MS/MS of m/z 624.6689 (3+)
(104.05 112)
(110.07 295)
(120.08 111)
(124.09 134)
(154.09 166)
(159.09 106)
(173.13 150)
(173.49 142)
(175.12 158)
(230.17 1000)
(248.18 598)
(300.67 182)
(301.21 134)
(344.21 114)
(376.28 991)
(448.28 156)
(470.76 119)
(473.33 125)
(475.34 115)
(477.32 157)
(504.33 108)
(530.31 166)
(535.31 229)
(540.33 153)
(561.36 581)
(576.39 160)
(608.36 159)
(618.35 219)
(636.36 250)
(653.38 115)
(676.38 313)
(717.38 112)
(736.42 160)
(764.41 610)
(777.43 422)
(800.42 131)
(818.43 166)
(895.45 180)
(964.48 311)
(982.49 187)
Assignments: whole tag 230.17 | y1 376.28 | b5 764.41 | y3 561.36 | y5 777.43 | y4 676.38 | b7-H2O 964.48 | b4 636.36 | b3 535.31 | b4-H2O 618.35 | b7 982.49 | b6 895.45 | b2 448.28 | b1 301.21 | M immonium 104.05 | F immonium 120.08 | y2 504.33
First choice: (tmt)-AFSTQMSITDGQK(tmt)
How sure: 99%
Modifications: a TMT 6/10/11-plex tag on the N-terminus and a TMT 6/10/11-plex tag on K13
Monoisotopic mass: 1870.9864 Da
Mass error: -0.8 ppm
Share of listed intensity explained: 60%
Bond coverage: 12 of 12
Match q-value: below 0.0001
Observed mass: 1870.985 Da
Looks chimeric with: (tmt)-VC(cam)VETVESGAMTK(tmt)/3 at m/z 623.67, with y2 477.32 | y3 608.36 | b4 717.38 | y5 736.42 | b5 818.43

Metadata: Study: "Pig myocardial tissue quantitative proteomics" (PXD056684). Sample source (organism): Sus scrofa domesticus. The digest was prepared with trypsin. These are HCD spectra acquired on Orbitrap Fusion.